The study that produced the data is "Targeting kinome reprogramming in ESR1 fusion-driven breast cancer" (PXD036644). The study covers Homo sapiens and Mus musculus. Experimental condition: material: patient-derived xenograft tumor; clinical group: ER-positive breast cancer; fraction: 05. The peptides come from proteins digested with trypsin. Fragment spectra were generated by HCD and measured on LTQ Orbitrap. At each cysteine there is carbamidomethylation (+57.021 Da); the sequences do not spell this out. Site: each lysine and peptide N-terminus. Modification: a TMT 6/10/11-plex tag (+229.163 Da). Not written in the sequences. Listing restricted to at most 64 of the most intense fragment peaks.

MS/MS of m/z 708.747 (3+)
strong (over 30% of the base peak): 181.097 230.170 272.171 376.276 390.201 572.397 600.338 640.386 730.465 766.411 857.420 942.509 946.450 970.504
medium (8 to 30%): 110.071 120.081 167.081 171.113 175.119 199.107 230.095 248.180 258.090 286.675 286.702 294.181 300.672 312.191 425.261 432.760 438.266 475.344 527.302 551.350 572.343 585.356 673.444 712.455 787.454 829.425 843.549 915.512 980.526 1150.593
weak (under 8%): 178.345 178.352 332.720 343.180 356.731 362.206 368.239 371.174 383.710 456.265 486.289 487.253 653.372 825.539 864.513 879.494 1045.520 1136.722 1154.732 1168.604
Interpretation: CPLPCIPTLIGTPVK
ID confidence: 0.99
Molecular formula: C91[13C]8H168N20[15N]2O24S2 | Calculated mass: 2123.2252 Da | Protein: Rac GTPase-activating protein 1 (RACGAP1, Q9H0H5) | Protein positions: 331-345 | Measured neutral mass: 2123.219 Da
Fragment matches: 600.338 b3, 572.397 y3, 857.420 b5, 376.276 y1, 970.504 b6, 730.465 y5, 230.170 intact tag, 390.201 b1, 181.097 internal-PT-H2O, 942.509 a6, 712.455 y5-H2O, 829.425 a5, 294.181 internal-IPT-H2O, 199.107 internal-PT, 475.344 y2, 843.549 y6, 572.343 a3, 673.444 y4, 258.090 internal-PC, 171.113 internal-IG, 230.095 internal-PC-CO, 312.191 internal-IPT, 286.702 y3(2+), 1150.593 b8-H2O, 825.539 y6-H2O, 371.174 internal-LPC, 356.731 y5-H2O(2+), 1136.722 y9-H2O, 1154.732 y9, 1168.604 b8, 487.253 b2, 362.206 a1